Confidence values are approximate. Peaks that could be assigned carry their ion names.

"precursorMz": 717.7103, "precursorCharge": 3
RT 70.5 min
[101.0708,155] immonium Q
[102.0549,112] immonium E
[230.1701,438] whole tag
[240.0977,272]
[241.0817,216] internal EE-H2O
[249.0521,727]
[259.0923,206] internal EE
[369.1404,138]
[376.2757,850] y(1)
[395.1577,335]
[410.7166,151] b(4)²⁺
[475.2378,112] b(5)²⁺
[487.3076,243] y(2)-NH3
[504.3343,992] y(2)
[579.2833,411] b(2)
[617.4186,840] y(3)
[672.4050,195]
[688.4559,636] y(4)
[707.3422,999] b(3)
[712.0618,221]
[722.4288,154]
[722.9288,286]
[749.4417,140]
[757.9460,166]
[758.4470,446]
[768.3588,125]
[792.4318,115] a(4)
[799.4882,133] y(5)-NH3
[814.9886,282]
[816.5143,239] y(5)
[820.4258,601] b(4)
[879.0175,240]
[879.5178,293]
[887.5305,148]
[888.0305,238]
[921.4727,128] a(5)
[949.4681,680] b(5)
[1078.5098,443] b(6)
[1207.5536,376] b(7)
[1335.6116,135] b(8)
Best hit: (+229.16)-C(+45.99)K(+72.02)QLEEEQQALQK(+229.16)
Match probability: 0.75
Next best: anything else [0.25]
Observed mass: 2150.109 Da

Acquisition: Sample: Mus musculus. Sample details: strain: C57BL/6J; material: quadriceps muscle; extract: TiO2 phosphopeptide enrichment (acetyl-lysine flow-through); sex: female; mixed groups: young, aged, aged + Corylin, pooled reference. Proteolytic enzyme: trypsin. Note that the instrument was Orbitrap Fusion Lumos.